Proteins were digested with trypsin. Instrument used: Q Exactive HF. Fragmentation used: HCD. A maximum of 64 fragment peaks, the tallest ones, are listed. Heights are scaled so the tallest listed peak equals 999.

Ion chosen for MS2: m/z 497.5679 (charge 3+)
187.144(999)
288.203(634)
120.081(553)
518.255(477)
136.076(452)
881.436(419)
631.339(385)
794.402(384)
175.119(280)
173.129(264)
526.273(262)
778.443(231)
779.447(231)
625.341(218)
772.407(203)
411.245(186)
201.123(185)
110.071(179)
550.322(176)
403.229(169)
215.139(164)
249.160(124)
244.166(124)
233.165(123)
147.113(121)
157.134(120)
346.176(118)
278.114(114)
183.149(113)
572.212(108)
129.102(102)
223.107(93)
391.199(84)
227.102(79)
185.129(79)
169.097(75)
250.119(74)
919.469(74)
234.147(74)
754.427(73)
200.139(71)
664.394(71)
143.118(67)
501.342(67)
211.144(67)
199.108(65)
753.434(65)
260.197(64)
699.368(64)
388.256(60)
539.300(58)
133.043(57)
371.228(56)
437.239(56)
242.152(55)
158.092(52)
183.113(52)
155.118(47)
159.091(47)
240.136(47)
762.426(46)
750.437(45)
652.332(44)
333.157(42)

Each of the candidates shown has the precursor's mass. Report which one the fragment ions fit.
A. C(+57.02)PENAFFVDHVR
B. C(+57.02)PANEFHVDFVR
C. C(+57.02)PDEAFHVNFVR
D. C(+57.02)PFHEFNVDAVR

C(+57.02)PENAFFVDHVR, listed as A.

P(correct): 0.99
Fragment annotation: 110.071 [imm. H] | 120.081 [imm. F] | 133.043 [a1] | 158.092 [y1-17] | 175.119 [y1] | 333.157 [int(NAF)] | 411.245 [y3] | 526.273 [y4] | 572.212 [b5] | 625.341 [y5] | 772.407 [y6] | 919.469 [y7]